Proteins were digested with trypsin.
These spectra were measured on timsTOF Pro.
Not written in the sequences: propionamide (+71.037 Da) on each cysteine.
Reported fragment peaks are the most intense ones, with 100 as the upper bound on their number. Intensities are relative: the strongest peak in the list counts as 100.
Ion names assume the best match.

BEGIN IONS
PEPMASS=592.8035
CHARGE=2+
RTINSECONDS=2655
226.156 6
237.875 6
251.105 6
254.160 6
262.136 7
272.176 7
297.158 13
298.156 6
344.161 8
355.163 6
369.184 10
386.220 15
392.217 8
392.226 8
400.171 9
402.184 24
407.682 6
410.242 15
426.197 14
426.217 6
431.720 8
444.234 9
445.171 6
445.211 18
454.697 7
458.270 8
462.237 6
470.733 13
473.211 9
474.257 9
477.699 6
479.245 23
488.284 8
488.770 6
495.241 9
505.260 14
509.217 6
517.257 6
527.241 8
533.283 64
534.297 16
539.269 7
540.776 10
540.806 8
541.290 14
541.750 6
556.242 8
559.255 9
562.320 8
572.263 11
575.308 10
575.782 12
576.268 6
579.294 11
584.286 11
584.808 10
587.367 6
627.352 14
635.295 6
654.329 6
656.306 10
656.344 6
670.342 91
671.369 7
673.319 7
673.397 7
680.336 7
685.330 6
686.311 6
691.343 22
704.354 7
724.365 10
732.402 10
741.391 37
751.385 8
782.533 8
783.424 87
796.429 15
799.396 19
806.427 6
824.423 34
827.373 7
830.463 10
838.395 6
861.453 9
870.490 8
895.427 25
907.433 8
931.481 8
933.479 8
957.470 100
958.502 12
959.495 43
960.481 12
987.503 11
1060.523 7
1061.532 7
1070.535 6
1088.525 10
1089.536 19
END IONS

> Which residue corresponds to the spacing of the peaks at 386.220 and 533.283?
The gap amounts to 147.063; the matching residue is phenylalanine (F) at residue mass 147.068.

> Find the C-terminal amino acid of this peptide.
Arginine [R].

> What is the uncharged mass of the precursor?
Neutral mass: 1183.592 Da; formula: (m/z − 1.00728) × 2.

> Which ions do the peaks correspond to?
272.18 → y2
386.22 → y3
533.28 → y4
670.34 → y5
783.42 → y6
392.22 → y6²⁺
957.47 → y7
479.25 → y7²⁺
1070.54 → y8
402.18 → b3
799.40 → b6
254.16 → y2-H2O
369.18 → y3-NH3
470.73 → y7-NH3²⁺
635.30 → b5-NH3
895.43 → b7-H2O
584.29 → p-NH3²⁺
572.26 → int. CLHF

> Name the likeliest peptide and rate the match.
NLCLHFNPR
Probability: 99%